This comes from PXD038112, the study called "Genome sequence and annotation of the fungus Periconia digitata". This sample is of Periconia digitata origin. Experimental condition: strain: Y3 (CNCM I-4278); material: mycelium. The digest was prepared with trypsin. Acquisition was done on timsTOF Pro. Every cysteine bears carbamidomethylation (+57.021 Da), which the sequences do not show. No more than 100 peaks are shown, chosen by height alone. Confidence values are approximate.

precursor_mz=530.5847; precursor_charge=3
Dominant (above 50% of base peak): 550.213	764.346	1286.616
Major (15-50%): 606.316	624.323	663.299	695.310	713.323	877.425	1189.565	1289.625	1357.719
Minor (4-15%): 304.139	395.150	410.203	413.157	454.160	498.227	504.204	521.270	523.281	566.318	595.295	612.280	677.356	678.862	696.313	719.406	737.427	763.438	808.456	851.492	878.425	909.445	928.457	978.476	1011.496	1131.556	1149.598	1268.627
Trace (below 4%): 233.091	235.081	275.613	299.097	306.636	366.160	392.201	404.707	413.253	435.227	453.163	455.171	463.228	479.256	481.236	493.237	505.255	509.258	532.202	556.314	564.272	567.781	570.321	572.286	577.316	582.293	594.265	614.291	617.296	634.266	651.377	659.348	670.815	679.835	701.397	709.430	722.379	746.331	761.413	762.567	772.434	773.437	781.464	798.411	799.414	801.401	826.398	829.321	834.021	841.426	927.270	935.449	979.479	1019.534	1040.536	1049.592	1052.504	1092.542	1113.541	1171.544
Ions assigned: 233.09 b2, 275.61 y4^2, 410.20 internal PPNT, 453.16 y3, 498.23 b5, 523.28 internal PPNTI, 532.20 y4-H2O, 550.21 y4, 594.27 b6-H2O, 595.30 y10^2, 612.28 b6, 663.30 y5, 670.82 y12-NH3^2, 695.31 b7-H2O, 696.31 b7-H2O+i, 713.32 b7, 746.33 y6-H2O, 764.35 y6, 798.41 a8, 799.41 a8+i, 826.40 b8, 877.43 y7, 878.43 y7+i, 909.45 b9-H2O, 978.48 y8, 979.48 y8+i, 1040.54 b10, 1092.54 y9, 1171.54 y10-H2O, 1189.57 y10, 1268.63 y11-H2O, 1286.62 y11
Peptide matches:
1. TMAPPNTITIPCHH (confidence 99%)
Calculated mass: 1588.7490 Da
Share of listed intensity explained: 61%
From protein: Translation initiation factor 5A-like N-terminal domain-containing protein (PDIGIT_LOCUS13997, A0A9W4UTE0)
Location: 368-381
Protein's organism: Periconia digitata
Measured neutral mass: 1588.732 Da
Stretches of unproven order: T1-M2, C12-H14